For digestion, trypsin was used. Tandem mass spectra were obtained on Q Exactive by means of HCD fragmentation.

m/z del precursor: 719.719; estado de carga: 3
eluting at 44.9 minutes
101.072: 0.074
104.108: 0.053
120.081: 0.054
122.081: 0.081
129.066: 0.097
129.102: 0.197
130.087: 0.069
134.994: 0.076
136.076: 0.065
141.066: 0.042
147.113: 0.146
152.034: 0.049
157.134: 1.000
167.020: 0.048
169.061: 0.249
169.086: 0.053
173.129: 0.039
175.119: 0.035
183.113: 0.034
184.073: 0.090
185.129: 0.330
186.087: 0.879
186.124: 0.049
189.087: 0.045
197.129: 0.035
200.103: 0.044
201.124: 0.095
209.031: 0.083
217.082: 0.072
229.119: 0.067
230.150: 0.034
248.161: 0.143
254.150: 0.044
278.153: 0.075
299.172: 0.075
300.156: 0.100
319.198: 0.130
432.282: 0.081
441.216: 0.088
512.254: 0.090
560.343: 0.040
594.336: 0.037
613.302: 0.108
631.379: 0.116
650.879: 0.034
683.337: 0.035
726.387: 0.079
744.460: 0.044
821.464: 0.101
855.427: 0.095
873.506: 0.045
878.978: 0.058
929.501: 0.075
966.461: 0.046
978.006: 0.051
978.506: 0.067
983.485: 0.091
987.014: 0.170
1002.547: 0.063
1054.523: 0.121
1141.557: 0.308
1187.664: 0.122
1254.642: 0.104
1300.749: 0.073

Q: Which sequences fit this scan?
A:
1. ALDTDGNGLLGKEEIAQLATK | 99%

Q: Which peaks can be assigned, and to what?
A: 157.134 a2, 185.129 b2, 129.102 y1-H2O, 987.014 y19++, 147.113 y1, 248.161 y2, 319.198 y3, 1187.664 y11, 631.379 y6, 821.464 y16++, 300.156 b3, 201.124 LD-CO internal, 432.282 y4, 929.501 y18++, 101.072 imm(Q), 1300.749 y12, 217.082 DT internal, 130.087 y1-NH3, 978.506 y19-NH3++, 229.119 LD internal, 1002.547 y9, 878.978 y17++, 978.006 y19-H2O++, 186.124 GK internal, 189.087 DT-CO internal, 873.506 y8, 200.103 AQ internal, 744.460 y7, 560.343 y5, 594.336 y11++, 650.879 y12++, 230.150 y2-H2O
Another precursor seems to contribute: GQISAQELTAYMK (2+), giving 186.087 b2, 278.153 y2, 299.172 b3, 441.216 y3, 512.254 y4, 613.302 y5, 726.387 y6, 855.427 y7, 983.485 y8, 1054.523 y9, 1141.557 y10, 1254.642 y11